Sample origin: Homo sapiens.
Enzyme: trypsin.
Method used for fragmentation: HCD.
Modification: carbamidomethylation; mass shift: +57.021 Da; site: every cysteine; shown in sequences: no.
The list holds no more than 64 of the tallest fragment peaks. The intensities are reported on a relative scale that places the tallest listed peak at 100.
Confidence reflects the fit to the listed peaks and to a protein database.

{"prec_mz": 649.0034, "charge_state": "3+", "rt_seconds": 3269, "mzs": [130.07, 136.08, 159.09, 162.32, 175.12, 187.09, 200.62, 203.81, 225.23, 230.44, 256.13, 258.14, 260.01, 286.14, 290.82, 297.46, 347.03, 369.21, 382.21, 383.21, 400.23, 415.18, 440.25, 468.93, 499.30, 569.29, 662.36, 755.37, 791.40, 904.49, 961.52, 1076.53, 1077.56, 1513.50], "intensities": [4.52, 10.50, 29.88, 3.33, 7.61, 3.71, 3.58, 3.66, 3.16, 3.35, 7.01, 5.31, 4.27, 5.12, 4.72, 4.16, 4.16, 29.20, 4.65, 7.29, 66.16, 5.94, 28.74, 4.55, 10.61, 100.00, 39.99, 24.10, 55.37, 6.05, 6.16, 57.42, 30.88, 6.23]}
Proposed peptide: (ac)-TGGIAEWLNGLEYVPQR
Confidence in the match: good, 90%
Bond coverage: 7 of 16; Source protein: Sestrin-3 (SESN3, P58005); Residues whose order the peaks leave open: T1-N9, P15-Q16
Ions assigned: y(3) 400.23; y(6) 791.40; y(5) 662.36; Imm-W 159.09; y(4) 499.30; Imm-Y 136.08; y(1) 175.12; y(3)-NH3 383.21; y(8) 961.52; y(7) 904.49; y(3)²⁺ 200.62